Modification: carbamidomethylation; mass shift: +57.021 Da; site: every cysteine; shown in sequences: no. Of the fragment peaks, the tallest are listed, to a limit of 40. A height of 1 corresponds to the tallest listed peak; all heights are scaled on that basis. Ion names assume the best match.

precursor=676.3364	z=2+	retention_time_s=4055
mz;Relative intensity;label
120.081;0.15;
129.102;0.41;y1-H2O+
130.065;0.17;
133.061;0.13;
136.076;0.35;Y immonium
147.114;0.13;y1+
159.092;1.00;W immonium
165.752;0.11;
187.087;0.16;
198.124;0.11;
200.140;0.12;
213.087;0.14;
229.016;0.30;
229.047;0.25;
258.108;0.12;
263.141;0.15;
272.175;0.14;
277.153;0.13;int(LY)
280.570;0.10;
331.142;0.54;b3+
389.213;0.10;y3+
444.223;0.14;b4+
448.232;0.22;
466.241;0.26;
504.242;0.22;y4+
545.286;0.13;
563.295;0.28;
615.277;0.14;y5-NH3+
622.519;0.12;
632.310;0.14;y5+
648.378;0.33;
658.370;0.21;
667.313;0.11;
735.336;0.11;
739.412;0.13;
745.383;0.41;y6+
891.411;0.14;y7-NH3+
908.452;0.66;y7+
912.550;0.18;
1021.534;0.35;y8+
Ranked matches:
* SGWLYLQDQNK [99%]
Modifications: none
Molecular formula: C61H90N16O19
Theoretical neutral mass: 1350.6568 Da
Intensity explained: 53%
Backbone bonds with an ion: 7 of 10
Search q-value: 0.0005
Observed mass: 1350.658 Da
Residues the ladder does not order: S1-W3, Q9-N10

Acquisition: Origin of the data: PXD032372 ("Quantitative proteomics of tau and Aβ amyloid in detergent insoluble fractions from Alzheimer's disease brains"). Sample species: Homo sapiens. Recorded for this sample: material: frontal cortex; clinical group: Alzheimer's disease. The peptides come from proteins digested with trypsin. Instrument = Orbitrap Eclipse; fragmentation = HCD.